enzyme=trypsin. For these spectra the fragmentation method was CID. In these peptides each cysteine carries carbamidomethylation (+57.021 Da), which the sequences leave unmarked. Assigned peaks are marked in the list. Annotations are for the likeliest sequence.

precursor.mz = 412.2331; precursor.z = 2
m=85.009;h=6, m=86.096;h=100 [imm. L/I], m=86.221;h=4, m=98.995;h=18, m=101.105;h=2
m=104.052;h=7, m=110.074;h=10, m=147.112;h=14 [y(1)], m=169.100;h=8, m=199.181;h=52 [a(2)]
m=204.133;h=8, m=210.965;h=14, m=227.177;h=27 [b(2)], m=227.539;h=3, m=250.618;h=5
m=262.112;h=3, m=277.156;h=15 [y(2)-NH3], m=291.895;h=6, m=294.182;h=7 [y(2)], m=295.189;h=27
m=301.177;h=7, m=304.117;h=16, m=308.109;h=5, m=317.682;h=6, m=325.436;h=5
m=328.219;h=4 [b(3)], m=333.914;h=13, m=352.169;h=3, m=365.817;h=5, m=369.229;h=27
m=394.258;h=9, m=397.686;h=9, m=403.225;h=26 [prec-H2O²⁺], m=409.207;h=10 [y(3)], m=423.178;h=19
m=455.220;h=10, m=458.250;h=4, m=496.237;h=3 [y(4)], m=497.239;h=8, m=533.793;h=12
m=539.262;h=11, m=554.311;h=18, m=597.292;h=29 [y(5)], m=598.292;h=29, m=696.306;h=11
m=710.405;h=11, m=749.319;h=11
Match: LLTSDFK
Est. probability: 98%
Mods: none | Mass error: +3.6 ppm | Explained intensity: 44% | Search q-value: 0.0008 | Observed mass: 822.452 Da | Residues the ladder does not order: none